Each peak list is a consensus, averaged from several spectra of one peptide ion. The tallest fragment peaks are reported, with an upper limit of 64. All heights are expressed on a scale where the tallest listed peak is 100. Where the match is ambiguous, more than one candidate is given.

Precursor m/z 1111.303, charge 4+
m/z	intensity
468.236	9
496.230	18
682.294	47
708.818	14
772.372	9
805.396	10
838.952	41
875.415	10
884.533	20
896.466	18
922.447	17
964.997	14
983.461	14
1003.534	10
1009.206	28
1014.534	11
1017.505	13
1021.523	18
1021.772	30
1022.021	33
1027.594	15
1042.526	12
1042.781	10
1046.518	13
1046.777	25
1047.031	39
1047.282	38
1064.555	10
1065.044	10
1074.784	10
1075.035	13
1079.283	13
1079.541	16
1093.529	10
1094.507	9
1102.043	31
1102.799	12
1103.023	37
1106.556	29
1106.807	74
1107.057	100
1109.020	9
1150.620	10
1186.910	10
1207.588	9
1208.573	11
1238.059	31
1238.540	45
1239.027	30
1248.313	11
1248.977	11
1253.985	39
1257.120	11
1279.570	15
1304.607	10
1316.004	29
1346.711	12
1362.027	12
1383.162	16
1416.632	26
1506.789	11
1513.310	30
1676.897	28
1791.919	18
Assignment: WATHGEPSEVN[Deamidated]AHPHVSEHIVVVHN[Deamidated]GIIENHEPLREELK
Posterior probability: 0.90
Could also be: none
Modifications: deamidation on N11 and deamidation on N25
Intensity explained: 50%
Bond coverage: 15 of 38
Protein's organism: Escherichia coli
Peak annotations:
- 884.533: y(7)
- 1150.620: y(9)
- 1506.789: y(12)
- 1676.897: y(14)
- 838.952: y(14)++
- 1791.919: y(15)
- 896.466: y(15)++
- 964.997: y(16)++
- 1014.534: y(17)++
- 1346.711: y(23)++
- 1513.310: y(26)++
- 1009.206: y(26)+++
- 1362.027: y(36)+++
- 1021.772: y(36)++++
- 1047.031: y(37)++++
- 496.230: b(4)
- 682.294: b(6)
- 1094.507: b(10)
- 1109.020: b(20)++
- 1186.910: b(32)+++
- 468.236: a(4)
- 1106.807: p-H2O++++
- 1107.057: p-NH3++++
- 1022.021: y(36)++++ M+1
- 1047.282: y(37)++++ M+1

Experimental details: The sample was obtained from Escherichia coli. Fragmentation type: HCD.